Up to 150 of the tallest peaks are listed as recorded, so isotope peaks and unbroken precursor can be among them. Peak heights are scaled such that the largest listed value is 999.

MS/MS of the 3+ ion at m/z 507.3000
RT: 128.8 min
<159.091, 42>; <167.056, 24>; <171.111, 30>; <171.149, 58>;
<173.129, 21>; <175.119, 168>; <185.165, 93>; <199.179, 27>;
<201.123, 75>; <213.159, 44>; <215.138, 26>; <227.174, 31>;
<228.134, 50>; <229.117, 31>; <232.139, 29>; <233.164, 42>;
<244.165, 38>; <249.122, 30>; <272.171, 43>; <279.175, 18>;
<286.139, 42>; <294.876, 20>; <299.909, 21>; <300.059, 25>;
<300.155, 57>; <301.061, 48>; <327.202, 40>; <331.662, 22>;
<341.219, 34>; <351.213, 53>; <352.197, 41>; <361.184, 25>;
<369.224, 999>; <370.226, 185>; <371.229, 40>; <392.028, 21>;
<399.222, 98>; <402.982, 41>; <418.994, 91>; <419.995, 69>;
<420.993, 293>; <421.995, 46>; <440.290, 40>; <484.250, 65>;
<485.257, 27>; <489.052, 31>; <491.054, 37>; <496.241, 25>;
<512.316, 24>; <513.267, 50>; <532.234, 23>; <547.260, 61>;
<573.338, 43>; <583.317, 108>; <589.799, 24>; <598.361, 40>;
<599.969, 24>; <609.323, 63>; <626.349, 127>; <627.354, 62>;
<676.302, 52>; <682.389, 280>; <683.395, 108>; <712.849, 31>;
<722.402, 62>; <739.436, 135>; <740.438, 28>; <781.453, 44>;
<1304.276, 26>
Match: IGEVINLVVVDPPR (99%)
Modified residues: none | Chemical formula: C69H118N18O20 | Calculated monoisotopic mass: 1518.8770 Da | Bond coverage: 11 of 13 | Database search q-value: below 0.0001 | From protein: Uncharacterized RNA methyltransferase aq_257 (aq_257, O66617) | Location: 344-357 | Taxon: Aquifex aeolicus | Observed mass: 1518.878 Da
Peak labels:
369.22 → y3
682.39 → y6
370.23 → y3 13C
175.12 → y1
739.44 → b7
626.35 → b6
683.40 → y6 13C
583.32 → y5
399.22 → b4
185.17 → int. VI-CO
201.12 → int. EV-CO
484.25 → y4
609.32 → b6-NH3
627.35 → b6 13C
722.40 → b7-NH3
300.16 → b3
351.21 → y3-H2O
228.13 → int. IN
781.45 → y7
213.16 → int. VI
272.17 → y2
286.14 → int. GEV
352.20 → y3-NH3
327.20 → int. VIN
371.23 → a4
341.22 → int. INL
229.12 → int. EV
171.11 → b2
740.44 → b7 13C
485.26 → y4 13C

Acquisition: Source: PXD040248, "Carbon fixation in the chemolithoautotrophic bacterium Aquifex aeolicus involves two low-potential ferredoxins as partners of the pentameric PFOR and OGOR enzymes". This sample is of Aquifex aeolicus origin. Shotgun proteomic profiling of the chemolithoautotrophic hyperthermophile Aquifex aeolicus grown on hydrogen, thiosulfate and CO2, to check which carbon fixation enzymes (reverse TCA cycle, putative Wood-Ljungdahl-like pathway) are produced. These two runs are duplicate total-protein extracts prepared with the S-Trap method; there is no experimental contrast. Conditions of this sample: strain: VF5; material: cells; medium: SME mineral medium with H2/CO2 and thiosulfate; time: late exponential phase; extract: soluble fraction. Proteins were cut into peptides with trypsin. Acquisition: HCD on Q Exactive.